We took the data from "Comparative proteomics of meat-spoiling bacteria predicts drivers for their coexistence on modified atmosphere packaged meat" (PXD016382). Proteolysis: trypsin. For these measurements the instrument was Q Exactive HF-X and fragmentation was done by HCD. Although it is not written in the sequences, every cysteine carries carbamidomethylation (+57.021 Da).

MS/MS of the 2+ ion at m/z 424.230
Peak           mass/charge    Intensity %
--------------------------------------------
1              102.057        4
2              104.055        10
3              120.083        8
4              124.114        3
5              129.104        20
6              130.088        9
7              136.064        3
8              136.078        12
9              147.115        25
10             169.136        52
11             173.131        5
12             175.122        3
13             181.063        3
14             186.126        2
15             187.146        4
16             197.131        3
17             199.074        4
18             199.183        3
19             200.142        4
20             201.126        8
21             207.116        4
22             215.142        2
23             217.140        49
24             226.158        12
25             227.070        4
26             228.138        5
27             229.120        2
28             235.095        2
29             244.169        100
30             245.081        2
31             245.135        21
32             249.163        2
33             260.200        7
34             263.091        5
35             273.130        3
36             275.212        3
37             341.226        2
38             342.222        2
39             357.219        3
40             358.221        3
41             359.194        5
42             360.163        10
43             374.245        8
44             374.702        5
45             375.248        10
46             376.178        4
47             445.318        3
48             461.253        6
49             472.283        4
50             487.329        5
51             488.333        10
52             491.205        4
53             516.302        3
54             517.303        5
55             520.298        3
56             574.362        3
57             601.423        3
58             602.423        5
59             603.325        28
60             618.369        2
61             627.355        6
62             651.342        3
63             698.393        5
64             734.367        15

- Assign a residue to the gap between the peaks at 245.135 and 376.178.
  A difference of 131.043 is observed; it matches methionine (M), residue mass 131.040.

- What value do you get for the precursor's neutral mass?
  Multiplying (m/z − 1.00728) by 2 gives a neutral mass of 846.445 Da.

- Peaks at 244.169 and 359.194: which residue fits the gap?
  The step is 115.025; aspartate (D) has residue mass 115.027 and matches it.

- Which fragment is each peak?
  147.115 [y1 +K], 244.169 [y2 +P], 359.194 [y3 +D], 472.283 [y4 +I], 603.325 [y5 +M], 734.367 [y6 +M], 245.135 [b2 +LM], 376.178 [b3 +M], 129.104 [y1-18], 130.088 [y1-17], 226.158 [y2-18], 217.140 [a2], 201.126 [internal ID-28], 229.120 [internal ID], 235.095 [internal MM-28], 263.091 [internal MM], 360.163 [internal MID], 491.205 [internal MMID], 104.055 [M immonium]

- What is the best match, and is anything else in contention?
  LMMIDPK [99%]

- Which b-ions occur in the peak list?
  b2 and b3.

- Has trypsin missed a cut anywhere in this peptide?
  There are none.

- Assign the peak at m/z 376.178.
  The m/z 376.178 peak is b3, meaning the first 3 residues (LMM), charge 1+.

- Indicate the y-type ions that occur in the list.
  y1, y2, y3, y4, y5 and y6.